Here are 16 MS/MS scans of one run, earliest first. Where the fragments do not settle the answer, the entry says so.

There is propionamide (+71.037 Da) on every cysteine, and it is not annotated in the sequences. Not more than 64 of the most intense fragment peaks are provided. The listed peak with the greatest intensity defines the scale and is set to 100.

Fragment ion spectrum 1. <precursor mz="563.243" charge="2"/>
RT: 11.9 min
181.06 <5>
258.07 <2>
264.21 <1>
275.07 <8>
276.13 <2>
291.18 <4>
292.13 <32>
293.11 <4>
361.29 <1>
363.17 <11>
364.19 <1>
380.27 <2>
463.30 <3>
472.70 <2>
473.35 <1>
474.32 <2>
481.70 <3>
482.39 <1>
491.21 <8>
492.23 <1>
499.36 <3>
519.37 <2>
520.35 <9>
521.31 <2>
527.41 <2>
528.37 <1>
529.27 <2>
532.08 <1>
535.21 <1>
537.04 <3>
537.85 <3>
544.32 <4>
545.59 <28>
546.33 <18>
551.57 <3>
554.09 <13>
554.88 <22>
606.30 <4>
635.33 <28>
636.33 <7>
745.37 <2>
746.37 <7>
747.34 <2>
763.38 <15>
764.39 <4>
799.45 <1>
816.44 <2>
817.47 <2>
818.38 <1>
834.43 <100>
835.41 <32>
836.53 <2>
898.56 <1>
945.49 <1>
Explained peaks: y9 834.43 | b2 292.13 | y7 635.33 | y8 763.38 | precursor-H2O++ 554.09 | b3 363.17 | y6 520.35 | b2-NH3 275.07 | b4 491.21 | y8-NH3 746.37 | y7 isotope 636.33 | y8 isotope 764.39 | b5 606.30 | y3 291.18 | y10++ 481.70 | y9-H2O 816.44 | y6 isotope 521.31 | y8-NH3 isotope 747.34 | b4 isotope 492.23 | b3 isotope 364.19
Candidate: YQAQN(deam)GGDGSK
Certainty: confident, 99%
Lower-ranked matches: none
Explained intensity: 62%; Backbone bonds with an ion: 6 of 10; Source protein: GTPase Obg (obg, Q18B27); Organism: Clostridioides difficile

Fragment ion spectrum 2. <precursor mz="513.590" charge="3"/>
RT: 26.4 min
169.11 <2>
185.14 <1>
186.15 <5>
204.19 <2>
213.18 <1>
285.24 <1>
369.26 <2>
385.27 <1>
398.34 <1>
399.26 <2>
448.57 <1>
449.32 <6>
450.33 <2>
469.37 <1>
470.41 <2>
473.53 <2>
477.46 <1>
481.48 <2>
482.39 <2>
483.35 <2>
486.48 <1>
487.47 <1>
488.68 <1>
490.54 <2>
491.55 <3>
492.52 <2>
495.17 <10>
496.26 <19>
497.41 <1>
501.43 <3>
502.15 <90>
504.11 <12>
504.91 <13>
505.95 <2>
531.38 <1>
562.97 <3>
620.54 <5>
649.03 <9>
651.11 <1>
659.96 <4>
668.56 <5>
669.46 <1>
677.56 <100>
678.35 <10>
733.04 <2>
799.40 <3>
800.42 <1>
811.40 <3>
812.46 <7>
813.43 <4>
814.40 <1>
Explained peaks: y14++ 677.56 | b11++ 504.91 | y13++ 649.03 | y12++ 620.54 | y11++ 562.97 | b2-NH3 169.11
Candidate: GQGGN(deam)NAGHTLVVEGK
Certainty: likely, 65%
Lower-ranked matches: GQGGNN(deam)AGHTLVVEGK (unlikely, 30%)
These differ only in where the modification sits.
Source protein: Adenylosuccinate synthetase (purA, Q181Q7); Organism: Clostridioides difficile

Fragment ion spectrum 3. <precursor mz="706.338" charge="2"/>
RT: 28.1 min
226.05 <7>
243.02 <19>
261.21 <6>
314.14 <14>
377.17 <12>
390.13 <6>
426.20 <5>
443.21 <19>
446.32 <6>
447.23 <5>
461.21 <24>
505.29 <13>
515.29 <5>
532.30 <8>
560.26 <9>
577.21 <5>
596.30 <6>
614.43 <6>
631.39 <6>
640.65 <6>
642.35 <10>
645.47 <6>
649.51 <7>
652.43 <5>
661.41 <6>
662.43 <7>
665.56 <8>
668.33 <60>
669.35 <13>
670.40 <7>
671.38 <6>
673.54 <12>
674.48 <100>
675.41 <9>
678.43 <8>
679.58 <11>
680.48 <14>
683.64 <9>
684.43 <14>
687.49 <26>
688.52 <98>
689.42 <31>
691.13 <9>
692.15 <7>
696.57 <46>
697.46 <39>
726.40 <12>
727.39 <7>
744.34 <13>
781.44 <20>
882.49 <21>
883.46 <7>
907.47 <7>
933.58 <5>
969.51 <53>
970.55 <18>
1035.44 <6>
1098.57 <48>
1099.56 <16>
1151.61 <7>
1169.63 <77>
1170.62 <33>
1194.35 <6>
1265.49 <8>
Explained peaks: y10 1169.63 | y5 668.33 | y8 969.51 | y9 1098.57 | y10 isotope 1170.62 | y7 882.49 | y6 781.44 | b2 243.02 | b4 443.21 | y8 isotope 970.55 | y9 isotope 1099.56 | b3 314.14 | y4 505.29 | b7 744.34 | y5 isotope 669.35 | b7-H2O 726.40 | y3 377.17 | b11 1265.49 | y7 isotope 883.46 | y10-H2O 1151.61 | b2-NH3 226.05 | b8 907.47 | y11++ 649.51 | b9 1035.44 | b6 631.39 | b4-NH3 426.20
Candidate: NQAESTIYQTEK
Certainty: confident, 99%
Lower-ranked matches: none
Explained intensity: 47%; Backbone bonds with an ion: 10 of 11; Source protein: Chaperone protein DnaK (dnaK, Q182E8); Organism: Clostridioides difficile

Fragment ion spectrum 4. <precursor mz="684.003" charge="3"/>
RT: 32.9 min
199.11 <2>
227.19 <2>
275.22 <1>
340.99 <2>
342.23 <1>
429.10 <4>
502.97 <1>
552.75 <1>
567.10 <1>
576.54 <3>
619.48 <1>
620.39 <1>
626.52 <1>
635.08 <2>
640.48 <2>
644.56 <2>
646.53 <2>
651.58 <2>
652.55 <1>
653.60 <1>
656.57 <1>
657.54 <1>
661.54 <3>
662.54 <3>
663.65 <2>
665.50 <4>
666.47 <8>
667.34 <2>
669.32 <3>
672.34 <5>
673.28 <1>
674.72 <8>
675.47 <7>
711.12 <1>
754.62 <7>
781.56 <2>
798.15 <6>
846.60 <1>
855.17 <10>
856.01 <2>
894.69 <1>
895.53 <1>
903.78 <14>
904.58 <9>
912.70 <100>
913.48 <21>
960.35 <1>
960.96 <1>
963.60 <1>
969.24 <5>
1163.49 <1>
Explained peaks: y17++ 912.70 | y17-H2O++ or y17-NH3++ 903.78 | y16++ 855.17 | y14++ 754.62 | y15++ 798.15 | y18++ 969.24 | y6 661.54 | y18+++ 646.53 | a2 199.11
Candidate: LIDNSSNSDITNN(deam)GTIDKK
Certainty: likely, 75%
Lower-ranked matches: LIDNSSNSDITN(deam)NGTIDKK (unlikely, 10%)
These differ only in where the modification sits.
Source protein: Cell surface protein cwp5 (cwp5, Q183M2); Organism: Clostridioides difficile

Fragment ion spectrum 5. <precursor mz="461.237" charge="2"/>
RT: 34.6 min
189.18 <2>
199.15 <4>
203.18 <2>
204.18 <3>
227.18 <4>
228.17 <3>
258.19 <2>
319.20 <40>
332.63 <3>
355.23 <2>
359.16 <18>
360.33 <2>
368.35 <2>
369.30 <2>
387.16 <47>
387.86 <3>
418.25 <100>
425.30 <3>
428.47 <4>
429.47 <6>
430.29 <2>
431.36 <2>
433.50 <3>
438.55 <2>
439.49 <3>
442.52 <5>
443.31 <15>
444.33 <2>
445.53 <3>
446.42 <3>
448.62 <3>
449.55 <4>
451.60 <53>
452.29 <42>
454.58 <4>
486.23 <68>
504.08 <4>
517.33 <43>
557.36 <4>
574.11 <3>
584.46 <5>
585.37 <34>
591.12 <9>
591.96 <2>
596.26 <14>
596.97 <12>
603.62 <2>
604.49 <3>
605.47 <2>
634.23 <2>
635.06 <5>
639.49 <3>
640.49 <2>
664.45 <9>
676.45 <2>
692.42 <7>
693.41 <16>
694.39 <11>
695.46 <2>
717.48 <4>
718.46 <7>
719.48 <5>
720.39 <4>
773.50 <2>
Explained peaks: y4 418.25 | b5-H2O 486.23 | b4-H2O 387.16 | y5 517.33 | precursor-H2O++ 452.29 | y3 319.20 | b6-H2O 585.37 | y6 664.45 | y2 204.18 | b3 258.19
Candidate: EGAFVVN(deam)GK
Certainty: probable, 90%
Lower-ranked matches: none
Explained intensity: 56%; Backbone bonds with an ion: 5 of 8; Source protein: Glyceraldehyde-3-phosphate dehydrogenase (gapA, Q181T9); Organism: Clostridioides difficile

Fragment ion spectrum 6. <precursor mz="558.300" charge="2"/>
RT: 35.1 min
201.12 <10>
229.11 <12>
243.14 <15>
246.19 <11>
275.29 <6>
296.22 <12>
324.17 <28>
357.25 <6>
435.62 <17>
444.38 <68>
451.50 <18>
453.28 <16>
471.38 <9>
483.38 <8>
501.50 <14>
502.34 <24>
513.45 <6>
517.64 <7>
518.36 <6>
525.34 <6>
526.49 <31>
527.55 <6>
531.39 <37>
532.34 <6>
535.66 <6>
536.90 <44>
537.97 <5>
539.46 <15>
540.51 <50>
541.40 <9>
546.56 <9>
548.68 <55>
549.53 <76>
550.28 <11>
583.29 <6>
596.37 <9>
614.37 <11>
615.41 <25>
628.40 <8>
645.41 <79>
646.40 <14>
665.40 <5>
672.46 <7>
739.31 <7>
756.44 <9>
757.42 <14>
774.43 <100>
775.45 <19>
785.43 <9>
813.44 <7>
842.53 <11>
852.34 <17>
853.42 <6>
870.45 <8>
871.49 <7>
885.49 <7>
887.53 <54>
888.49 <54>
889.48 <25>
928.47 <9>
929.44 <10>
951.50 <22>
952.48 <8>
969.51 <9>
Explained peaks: y7 774.43 | y6 645.41 | precursor-H2O++ 549.53 | y8++ 444.38 | y8 887.53 | y5 531.39 | b3-H2O 324.17 | b9-H2O 951.50 | y7 isotope 775.45 | b4-H2O 453.28 | b7 757.42 | y6 isotope 646.40 | b2 229.11 | y2 246.19 | a2 201.12 | y7-H2O 756.44 | b4 471.38 | b9 969.51 | y6-NH3 628.40 | b7-H2O 739.31 | a6 672.46 | y5 isotope 532.34
Candidate: EVIENN(deam)GIVK
Certainty: probable, 90%
Lower-ranked matches: none
Explained intensity: 50%; Backbone bonds with an ion: 7 of 9; Source protein: 6-phospho-beta-glucosidase (CD630_08180, Q18A15); Organism: Clostridioides difficile

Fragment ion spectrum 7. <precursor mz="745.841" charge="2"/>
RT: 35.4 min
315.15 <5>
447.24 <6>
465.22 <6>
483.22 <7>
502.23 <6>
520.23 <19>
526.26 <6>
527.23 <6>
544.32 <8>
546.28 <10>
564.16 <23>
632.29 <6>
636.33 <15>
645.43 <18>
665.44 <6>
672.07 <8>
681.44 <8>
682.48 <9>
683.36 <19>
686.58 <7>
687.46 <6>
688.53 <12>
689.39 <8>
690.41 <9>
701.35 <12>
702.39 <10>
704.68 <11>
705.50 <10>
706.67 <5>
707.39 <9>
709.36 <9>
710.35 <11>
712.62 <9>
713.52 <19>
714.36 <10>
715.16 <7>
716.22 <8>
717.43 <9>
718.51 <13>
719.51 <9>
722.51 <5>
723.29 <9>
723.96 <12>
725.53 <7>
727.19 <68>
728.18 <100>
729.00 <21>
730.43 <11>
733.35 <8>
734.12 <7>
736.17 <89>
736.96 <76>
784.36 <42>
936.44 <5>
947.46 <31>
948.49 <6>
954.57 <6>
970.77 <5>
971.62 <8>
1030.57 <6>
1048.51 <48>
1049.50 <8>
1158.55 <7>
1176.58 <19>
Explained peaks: y8 1048.51 | y6 784.36 | y7 947.46 | y5 683.36 | y4 520.23 | y9 1176.58 | y10++ 645.43 | b6 707.39 | b6-NH3 690.41 | b8 971.62 | b5 544.32 | y8 isotope 1049.50 | y9-H2O 1158.55 | b5-H2O 526.26 | y7-H2O++ 465.22 | y7 isotope 948.49 | y4-H2O 502.23 | b8-NH3 954.57 | y5-H2O 665.44 | b3 315.15
Candidate: SNLQTYTYSEER
Certainty: confident, 99%
Lower-ranked matches: none
Explained intensity: 29%; Backbone bonds with an ion: 7 of 11; Source protein: ABC-type transport system, oligopeptide-family solute-binding protein (appA, Q183A6); Organism: Clostridioides difficile

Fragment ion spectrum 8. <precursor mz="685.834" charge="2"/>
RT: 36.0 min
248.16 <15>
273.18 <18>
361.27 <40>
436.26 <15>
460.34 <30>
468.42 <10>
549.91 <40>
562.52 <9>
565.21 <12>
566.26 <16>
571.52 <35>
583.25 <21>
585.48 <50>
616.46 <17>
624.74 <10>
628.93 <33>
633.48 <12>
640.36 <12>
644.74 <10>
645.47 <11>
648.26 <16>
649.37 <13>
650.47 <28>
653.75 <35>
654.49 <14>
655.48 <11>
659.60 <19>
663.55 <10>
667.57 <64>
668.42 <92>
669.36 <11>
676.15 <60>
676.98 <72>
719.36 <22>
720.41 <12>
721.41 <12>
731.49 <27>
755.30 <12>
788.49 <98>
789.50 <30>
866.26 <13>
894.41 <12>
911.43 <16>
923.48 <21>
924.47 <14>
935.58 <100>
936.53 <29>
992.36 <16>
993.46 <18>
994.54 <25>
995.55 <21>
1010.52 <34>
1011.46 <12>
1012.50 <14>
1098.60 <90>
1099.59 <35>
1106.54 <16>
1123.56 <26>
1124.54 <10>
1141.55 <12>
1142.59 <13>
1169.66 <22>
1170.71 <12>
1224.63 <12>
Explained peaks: y9 935.58 | y8 788.49 | y10 1098.60 | precursor-H2O++ 676.98 | y11++ 585.48 | y3 361.27 | y10++ 549.91 | y10 isotope 1099.59 | b10 1010.52 | y12++ 628.93 | y8 isotope 789.50 | y4 460.34 | y9 isotope 936.53 | y7 731.49 | b11 1123.56 | y11 1169.66 | b5 583.25 | b3 273.18 | b10-NH3 993.46 | y6 616.46 | b9 911.43 | b11-NH3 1106.54 | b5-NH3 566.26 | b4 436.26 | y2 248.16 | b5-H2O 565.21 | b12 1224.63 | b10 isotope 1011.46 | b7 755.30 | y11 isotope 1170.71 | b6 640.36 | b9-NH3 894.41 | b11 isotope 1124.54 | y9++ 468.42
Candidate: NSAYM(ox)GN(deam)GVVLTK
Certainty: confident, 99%
Lower-ranked matches: none
Explained intensity: 61%; Backbone bonds with an ion: 11 of 12; Source protein: M18 family aminopeptidase (CD630_10720, Q18AS5); Organism: Clostridioides difficile

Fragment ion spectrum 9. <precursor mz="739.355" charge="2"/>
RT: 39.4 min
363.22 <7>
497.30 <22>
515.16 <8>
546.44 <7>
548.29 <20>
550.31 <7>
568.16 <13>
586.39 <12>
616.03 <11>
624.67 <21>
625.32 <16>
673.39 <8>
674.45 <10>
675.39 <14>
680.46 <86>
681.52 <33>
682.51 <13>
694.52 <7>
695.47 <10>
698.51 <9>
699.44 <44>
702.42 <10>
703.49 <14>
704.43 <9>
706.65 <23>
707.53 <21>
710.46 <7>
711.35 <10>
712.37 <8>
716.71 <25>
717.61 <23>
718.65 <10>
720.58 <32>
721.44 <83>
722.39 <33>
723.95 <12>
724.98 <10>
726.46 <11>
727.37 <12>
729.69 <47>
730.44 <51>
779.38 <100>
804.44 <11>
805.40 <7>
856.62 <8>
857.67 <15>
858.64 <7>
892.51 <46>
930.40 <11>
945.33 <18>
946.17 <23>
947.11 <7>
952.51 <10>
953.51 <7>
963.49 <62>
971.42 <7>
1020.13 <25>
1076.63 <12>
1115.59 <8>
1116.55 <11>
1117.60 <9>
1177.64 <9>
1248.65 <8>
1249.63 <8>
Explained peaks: y7 779.38 | y9 963.49 | precursor-H2O++ 730.44 | y8 892.51 | b7 699.44 | y6 722.39 | b5-H2O 497.30 | y5 548.29 | y10 1076.63 | b6 586.39 | b9 930.40 | y11 1177.64 | b5 515.16 | b11 1115.59 | y3 363.22
Candidate: N(deam)GQTLALGCGQTSR
Certainty: probable, 90%
Lower-ranked matches: NGQ(deam)TLALGCGQTSR (unlikely, 5%)
These differ only in where the modification sits.
Explained intensity: 35%; Backbone bonds with an ion: 8 of 13; Source protein: Bifunctional purine biosynthesis protein PurH (purH, Q18CW0); Organism: Clostridioides difficile

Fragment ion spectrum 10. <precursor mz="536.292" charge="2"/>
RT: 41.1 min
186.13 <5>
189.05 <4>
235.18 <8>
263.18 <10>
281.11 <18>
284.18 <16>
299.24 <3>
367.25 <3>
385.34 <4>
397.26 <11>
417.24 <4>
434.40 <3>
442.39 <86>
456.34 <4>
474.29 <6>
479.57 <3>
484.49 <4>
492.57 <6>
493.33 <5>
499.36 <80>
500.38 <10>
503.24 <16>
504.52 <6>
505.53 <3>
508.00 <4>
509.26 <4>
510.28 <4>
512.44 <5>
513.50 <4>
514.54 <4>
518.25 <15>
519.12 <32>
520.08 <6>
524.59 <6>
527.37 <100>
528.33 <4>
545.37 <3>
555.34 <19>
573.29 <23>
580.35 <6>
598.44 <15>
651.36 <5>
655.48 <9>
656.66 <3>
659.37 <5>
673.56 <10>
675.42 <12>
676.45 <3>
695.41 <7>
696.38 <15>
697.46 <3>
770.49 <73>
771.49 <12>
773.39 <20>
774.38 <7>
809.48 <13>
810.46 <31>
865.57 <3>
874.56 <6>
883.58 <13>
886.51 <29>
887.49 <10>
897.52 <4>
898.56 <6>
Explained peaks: precursor-H2O++ 527.37 | y8++ 442.39 | y4 499.36 | y7 770.49 | b6 573.29 | b6-H2O 555.34 | b3-H2O 284.18 | y5 598.44 | y8 883.58 | y7 isotope 771.49 | y4 isotope 500.38 | y6 655.48 | b5 474.29 | b4 417.24 | b9 897.52 | y3-NH3 385.34 | b5-H2O 456.34 | b2 189.05 | a6 545.37 | y8-H2O 865.57 | y6 isotope 656.66
Candidate: STLN(deam)GVPNLR
Certainty: confident, 99%
Lower-ranked matches: none
Explained intensity: 56%; Backbone bonds with an ion: 6 of 9; Source protein: UDP-N-acetylglucosamine 1-carboxyvinyltransferase (murA, Q18CL1); Organism: Clostridioides difficile

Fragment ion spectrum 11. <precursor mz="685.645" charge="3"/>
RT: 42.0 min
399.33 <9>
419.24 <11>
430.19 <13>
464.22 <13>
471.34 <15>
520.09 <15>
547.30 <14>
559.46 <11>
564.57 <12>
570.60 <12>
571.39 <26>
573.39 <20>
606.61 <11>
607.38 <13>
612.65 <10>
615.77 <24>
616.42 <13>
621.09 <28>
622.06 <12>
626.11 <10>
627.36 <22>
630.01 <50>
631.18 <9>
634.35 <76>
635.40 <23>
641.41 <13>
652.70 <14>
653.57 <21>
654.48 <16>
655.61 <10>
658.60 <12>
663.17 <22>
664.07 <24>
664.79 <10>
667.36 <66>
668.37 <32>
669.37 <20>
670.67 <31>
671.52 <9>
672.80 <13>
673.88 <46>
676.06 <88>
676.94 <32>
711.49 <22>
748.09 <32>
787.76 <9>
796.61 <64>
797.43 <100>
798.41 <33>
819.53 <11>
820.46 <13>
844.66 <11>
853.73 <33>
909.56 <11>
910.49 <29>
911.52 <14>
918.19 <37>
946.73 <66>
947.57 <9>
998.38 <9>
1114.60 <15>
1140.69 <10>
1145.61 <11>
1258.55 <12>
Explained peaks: y7 797.43 | y6 634.35 | y17++ 946.73 | y14++ 796.61 | b11++ 630.01 | y16++ 918.19 | y15++ 853.73 | y7 isotope 798.41 | y13++ 748.09 | y8 910.49 | y11++ 615.77 | y6 isotope 635.40 | b12++ 711.49 | b10++ 573.39 | b8++ 471.34 | y10 1114.60 | y5 547.30 | y8 isotope 911.52 | y6-H2O 616.42 | b4 464.22 | b11 1258.55 | y4 419.24 | b10 1145.61 | y16+++ 612.65 | b9 998.38 | y7++ 399.33
Candidate: YGENPHQN(deam)GFLYSQSNAK
Certainty: probable, 95%
Lower-ranked matches: none
Explained intensity: 50%; Backbone bonds with an ion: 13 of 17; Source protein: Bifunctional purine biosynthesis protein PurH (purH, Q18CW0); Organism: Clostridioides difficile

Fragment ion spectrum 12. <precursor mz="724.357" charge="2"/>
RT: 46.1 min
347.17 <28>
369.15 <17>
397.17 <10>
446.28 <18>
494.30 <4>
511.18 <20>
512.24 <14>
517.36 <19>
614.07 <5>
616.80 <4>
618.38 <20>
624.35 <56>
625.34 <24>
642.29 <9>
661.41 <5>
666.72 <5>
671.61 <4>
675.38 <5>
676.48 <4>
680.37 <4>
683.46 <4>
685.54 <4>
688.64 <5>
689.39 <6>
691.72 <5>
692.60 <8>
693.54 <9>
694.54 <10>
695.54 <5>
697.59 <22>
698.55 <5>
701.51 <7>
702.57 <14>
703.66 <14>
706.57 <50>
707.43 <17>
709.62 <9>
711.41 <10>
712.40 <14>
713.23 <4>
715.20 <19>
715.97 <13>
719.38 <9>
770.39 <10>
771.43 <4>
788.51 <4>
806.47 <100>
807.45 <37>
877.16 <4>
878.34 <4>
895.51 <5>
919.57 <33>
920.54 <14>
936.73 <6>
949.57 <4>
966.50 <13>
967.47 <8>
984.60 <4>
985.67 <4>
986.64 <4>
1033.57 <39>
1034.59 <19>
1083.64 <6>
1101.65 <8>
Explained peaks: y8 806.47 | b6-H2O 624.35 | y10 1033.57 | y8 isotope 807.45 | y9 919.57 | y3 347.17 | y6 618.38 | b5-H2O 511.18 | y10 isotope 1034.59 | y5 517.36 | y4 446.28 | b7-NH3 712.40 | y9 isotope 920.54 | b7-H2O 711.41 | b4-H2O 397.17 | b6 642.29 | y7 719.38 | b11 1101.65 | b11-H2O 1083.64 | b7-NH3 isotope 713.23 | b10-H2O 984.60 | y8-H2O 788.51
Candidate: EN(deam)GINLSTTAVGDR
Certainty: probable, 95%
Lower-ranked matches: none
Explained intensity: 55%; Backbone bonds with an ion: 8 of 13; Source protein: Phosphoglucosamine mutase (glmM, Q18CL0); Organism: Clostridioides difficile

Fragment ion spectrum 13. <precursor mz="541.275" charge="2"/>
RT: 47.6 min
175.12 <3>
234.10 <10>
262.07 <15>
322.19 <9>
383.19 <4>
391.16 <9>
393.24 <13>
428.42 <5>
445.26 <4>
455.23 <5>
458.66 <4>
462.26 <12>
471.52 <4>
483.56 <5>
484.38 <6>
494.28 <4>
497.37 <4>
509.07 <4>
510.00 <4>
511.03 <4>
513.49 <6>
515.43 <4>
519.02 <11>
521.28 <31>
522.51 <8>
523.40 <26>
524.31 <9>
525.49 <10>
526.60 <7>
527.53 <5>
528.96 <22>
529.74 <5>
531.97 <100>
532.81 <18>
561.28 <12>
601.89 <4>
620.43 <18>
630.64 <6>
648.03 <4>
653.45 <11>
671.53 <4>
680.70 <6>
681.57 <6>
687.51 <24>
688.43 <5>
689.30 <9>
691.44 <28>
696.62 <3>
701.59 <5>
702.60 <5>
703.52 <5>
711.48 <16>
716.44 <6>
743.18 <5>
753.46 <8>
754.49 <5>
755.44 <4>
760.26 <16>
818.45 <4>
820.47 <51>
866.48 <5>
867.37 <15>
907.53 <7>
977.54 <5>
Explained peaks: precursor-H2O++ 531.97 | y7 820.47 | y4 521.28 | y6 691.44 | y5 620.43 | b7 760.26 | b2 262.07 | y3 393.24 | b5 561.28 | b4 462.26 | a2 234.10 | b3 391.16 | y2 322.19 | b6 689.30 | b8 907.53 | y8++ 484.38 | b4-NH3 445.26 | y1 175.12
Candidate: NFEAVQAFR
Certainty: confident, 99%
Lower-ranked matches: none
Explained intensity: 51%; Backbone bonds with an ion: 8 of 8; Source protein: Pyruvate:ferredoxin oxidoreductase (pfo, Q183B6); Organism: Clostridioides difficile

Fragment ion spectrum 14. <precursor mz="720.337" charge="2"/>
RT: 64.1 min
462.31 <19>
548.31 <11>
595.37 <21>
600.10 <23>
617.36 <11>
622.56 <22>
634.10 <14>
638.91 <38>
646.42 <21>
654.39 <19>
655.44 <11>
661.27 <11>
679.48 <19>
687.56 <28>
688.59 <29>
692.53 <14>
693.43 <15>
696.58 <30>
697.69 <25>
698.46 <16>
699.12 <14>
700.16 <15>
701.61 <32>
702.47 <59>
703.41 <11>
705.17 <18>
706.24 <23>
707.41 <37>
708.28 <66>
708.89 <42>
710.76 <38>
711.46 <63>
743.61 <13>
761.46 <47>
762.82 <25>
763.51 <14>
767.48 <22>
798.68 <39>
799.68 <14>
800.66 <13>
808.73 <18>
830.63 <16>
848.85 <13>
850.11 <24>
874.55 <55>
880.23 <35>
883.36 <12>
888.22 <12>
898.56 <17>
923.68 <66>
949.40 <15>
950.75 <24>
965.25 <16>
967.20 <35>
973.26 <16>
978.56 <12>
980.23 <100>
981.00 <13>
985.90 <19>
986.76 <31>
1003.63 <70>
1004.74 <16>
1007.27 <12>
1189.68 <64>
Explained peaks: y8 1003.63 | y10 1189.68 | precursor-H2O++ 711.46 | y7 874.55 | y6 761.46 | y11++ 638.91 | y10++ 595.37 | y5 646.42 | y3 462.31 | b6 679.48 | y8 isotope 1004.74 | b9 978.56 | b6-H2O 661.27 | b5-H2O 548.31
Candidate: YSN(deam)AEIDALWEK
Certainty: confident, 98%
Lower-ranked matches: none
Explained intensity: 27%; Backbone bonds with an ion: 7 of 11; Source protein: ABC-type transport system, oligopeptide-family solute-binding protein (appA, Q183A6); Organism: Clostridioides difficile

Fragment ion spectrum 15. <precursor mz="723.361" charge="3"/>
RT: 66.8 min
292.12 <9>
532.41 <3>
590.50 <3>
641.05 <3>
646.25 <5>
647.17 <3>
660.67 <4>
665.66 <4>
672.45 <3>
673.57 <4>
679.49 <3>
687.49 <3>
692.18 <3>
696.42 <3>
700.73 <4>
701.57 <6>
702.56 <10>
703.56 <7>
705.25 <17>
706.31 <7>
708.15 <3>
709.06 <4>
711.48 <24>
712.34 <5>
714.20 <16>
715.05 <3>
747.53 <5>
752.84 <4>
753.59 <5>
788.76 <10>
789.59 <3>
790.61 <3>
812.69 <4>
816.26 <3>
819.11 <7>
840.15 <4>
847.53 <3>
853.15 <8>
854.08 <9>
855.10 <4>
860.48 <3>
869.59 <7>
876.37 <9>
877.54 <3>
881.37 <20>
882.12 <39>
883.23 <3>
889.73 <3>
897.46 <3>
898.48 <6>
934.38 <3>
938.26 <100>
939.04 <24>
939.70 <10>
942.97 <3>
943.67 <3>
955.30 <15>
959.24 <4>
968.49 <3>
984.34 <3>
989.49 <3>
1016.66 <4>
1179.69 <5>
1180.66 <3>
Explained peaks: b14++ 711.48 | b14-H2O++ 702.56 | y8 876.37 | y17++ 869.59 | b7 646.25 | b12 1179.69 | b11 1016.66 | y18++ 942.97 | b12 isotope 1180.66 | y8 isotope 877.54 | y9 989.49 | b5 532.41
Candidate: GIIFTGGPN(deam)SAYLEDSPTISK
Certainty: probable, 85%
Lower-ranked matches: none
Explained intensity: 16%; Backbone bonds with an ion: 8 of 20; Source protein: GMP synthase [glutamine-hydrolyzing] (guaA, Q18CT8); Organism: Clostridioides difficile

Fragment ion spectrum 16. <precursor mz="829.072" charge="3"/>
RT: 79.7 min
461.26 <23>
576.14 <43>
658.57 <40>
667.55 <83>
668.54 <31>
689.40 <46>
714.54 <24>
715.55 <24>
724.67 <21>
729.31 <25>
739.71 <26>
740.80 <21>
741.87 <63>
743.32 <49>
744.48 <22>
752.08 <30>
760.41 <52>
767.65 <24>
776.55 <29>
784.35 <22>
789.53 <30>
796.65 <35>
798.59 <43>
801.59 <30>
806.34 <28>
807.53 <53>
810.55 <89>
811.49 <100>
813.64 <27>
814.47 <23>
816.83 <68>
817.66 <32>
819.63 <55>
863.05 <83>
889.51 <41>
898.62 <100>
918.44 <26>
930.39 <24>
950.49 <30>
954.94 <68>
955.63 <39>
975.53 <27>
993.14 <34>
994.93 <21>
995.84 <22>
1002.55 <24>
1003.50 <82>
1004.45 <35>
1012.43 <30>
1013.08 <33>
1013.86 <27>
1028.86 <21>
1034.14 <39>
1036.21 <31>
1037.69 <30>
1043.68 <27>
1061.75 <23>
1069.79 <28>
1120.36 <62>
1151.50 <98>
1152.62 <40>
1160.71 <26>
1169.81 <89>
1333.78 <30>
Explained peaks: b15++ 898.62 | b9 1151.50 | b20++ 1169.81 | y12++ 667.55 | b14++ 863.05 | b16++ 954.94 | b12++ 741.87 | b19++ 1120.36 | y7 760.41 | y6 689.40 | b13++ 798.59 | y8 889.51 | b9 isotope 1152.62 | y12 1333.78 | b17++ 1012.43 | b18++ 1069.79 | b20-H2O++ 1160.71 | y9 1002.55 | y4 461.26
Candidate: SREEMEELFPYALEAIDNTVK with an M+1 precursor
Certainty: confident, 99%
Lower-ranked matches: none
Explained intensity: 40%; Backbone bonds with an ion: 10 of 20; Source protein: DNA polymerase III subunit alpha (dnaE, Q180P3); Organism: Clostridioides difficile

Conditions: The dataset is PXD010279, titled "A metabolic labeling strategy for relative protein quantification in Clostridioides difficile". The material is from Clostridioides difficile 630. Conditions of this sample: strain: 630Δerm; material: cells; extract: cytosolic protein fraction; medium: brain heart infusion (BHI) complex medium; time: late exponential phase; internal standard: 15N-labelled cells grown on 15N-CDCM. The peptides come from proteins digested with trypsin. Acquisition details: instrument LTQ Orbitrap Velos, fragmentation CID. Fragment m/z values are accurate only to about 0.5.